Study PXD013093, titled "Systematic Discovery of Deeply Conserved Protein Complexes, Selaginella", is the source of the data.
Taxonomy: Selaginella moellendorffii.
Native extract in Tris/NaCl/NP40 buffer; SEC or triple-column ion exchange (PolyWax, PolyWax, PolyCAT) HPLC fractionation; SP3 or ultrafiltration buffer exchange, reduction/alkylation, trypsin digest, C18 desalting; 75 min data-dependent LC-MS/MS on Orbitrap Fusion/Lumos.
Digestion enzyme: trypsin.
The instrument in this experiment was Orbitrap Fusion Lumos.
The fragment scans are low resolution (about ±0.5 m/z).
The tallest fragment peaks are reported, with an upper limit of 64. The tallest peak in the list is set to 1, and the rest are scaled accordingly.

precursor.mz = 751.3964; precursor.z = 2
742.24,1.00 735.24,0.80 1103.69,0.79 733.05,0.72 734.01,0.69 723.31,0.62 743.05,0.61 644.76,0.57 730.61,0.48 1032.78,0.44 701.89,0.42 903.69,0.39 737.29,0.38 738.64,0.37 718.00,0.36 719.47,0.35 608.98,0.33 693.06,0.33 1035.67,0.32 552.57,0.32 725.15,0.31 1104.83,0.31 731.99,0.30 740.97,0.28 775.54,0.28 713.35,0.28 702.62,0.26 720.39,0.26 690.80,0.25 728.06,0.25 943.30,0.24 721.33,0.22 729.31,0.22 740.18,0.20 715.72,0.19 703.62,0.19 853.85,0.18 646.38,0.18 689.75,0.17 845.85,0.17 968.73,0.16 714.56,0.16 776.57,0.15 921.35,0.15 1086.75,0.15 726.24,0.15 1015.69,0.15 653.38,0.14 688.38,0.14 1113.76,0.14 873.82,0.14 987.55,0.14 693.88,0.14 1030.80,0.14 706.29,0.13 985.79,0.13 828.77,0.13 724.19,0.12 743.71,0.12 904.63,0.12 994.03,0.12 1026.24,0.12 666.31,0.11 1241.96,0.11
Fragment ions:
742.24	prec-H2O^2+
1103.69	y(9)
644.76	y(11)^2+
1032.78	y(8)
903.69	y(7)
608.98	y(10)^2+
552.57	y(9)^2+
1104.83	y(9) iso1
775.54	y(6)
646.38	y(5)
968.73	b(9)-NH3
776.57	y(6) iso1
1113.76	b(10)
985.79	b(9)
904.63	y(7) iso1
1241.96	b(11)
Proposed peptide: LTAIAEKEEQQNK
Confidence in the match: 0.99
Modifications: none
Precursor error: -0.1 ppm
Order not fixed by the main ion series: L1-T2, N12-K13